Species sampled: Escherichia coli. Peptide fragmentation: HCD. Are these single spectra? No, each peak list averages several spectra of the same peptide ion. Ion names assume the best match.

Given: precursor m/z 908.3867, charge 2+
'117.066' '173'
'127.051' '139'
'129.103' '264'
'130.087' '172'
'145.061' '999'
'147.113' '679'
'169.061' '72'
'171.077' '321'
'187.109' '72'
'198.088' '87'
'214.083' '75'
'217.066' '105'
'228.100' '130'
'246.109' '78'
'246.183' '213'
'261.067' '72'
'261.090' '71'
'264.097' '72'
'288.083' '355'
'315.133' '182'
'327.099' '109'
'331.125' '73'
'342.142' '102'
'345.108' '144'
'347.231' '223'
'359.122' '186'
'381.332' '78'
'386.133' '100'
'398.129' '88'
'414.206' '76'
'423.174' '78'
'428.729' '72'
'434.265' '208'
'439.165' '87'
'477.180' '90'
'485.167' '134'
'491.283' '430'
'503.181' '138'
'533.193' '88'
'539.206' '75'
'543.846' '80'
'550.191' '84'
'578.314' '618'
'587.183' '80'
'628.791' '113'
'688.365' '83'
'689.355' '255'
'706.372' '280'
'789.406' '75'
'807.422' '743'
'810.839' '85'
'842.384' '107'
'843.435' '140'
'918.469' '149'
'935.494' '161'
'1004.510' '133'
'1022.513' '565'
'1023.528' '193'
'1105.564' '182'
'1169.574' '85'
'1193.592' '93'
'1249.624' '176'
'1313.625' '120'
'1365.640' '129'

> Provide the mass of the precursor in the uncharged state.
The value is 1814.759 Da, the product of (m/z − 1.00728) and 2.

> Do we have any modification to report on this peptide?
Affirmative: deamidation on N4 and oxidation on M9.

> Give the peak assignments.
a2+ = 117.07 | b2-H2O+ = 127.05 | y1-H2O+ = 129.10 | y1-NH3+ = 130.09 | b2+ = 145.06 | y1+ = 147.11 | b3-H2O+ = 198.09 | int. GST-H2O = 228.10 | int. GST = 246.11 | y2+ = 246.18 | int. N(deam)GD = 288.08 | b4+ = 331.13 | int. N(deam)GDG = 345.11 | y3+ = 347.23 | int. AN(deam)GD = 359.12 | y4+ = 434.27 | b6-H2O+ = 485.17 | y5+ = 491.28 | b6+ = 503.18 | y6+ = 578.31 | y12++ = 628.79 | y7-H2O+ = 688.37 | y7-NH3+ = 689.36 | y7+ = 706.37 | y8-H2O+ = 789.41 | y8+ = 807.42 | y9-NH3+ = 918.47 | y9+ = 935.49 | y10-H2O+ = 1004.51 | y10+ = 1022.51 | y10+ isotope = 1023.53 | y11-CH4SO+ = 1105.56 | y11+ = 1169.57 | y13+ = 1313.63

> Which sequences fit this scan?
SGAN(deam)GDGSM(ox)SQTQSGSTVK
Estimated confidence: 99%

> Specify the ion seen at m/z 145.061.
m/z 145.061 represents b2+, namely the first 2 residues (SG), charge 1+.

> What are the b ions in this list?
b2, b4 and b6.

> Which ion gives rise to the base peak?
m/z 145.061 is identified as b2+, representing the first 2 residues (SG), charge 1+.

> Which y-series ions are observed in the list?
y1, y2, y3, y4, y5, y6, y7, y8, y9, y10, y11, y12 and y13.